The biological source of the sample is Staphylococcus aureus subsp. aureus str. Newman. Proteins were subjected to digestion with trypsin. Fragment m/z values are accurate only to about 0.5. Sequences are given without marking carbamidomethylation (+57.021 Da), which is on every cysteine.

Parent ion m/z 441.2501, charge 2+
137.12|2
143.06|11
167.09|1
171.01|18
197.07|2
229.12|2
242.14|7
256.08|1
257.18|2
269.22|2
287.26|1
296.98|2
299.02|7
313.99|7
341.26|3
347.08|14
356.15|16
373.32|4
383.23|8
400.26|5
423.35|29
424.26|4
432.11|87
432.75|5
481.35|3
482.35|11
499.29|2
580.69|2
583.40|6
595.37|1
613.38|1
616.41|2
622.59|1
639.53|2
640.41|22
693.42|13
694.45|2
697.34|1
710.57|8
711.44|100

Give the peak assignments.
mz,ion
269.22,y2 +NK(+8.01)
383.23,y3 +N
482.35,y4 +V
583.40,y5 +T
640.41,y6 +G
711.44,y7 +A
356.15,y7^2
171.01,b2 +AV
242.14,b3 +A
400.26,b5 +GT
499.29,b6 +V
613.38,b7 +N
137.12,y1-18
693.42,y7-18
481.35,b6-18
595.37,b7-18
143.06,a2
432.11,precursor-18^2

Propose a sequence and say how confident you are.
  AVAGTVNNK(+8.01)	near certain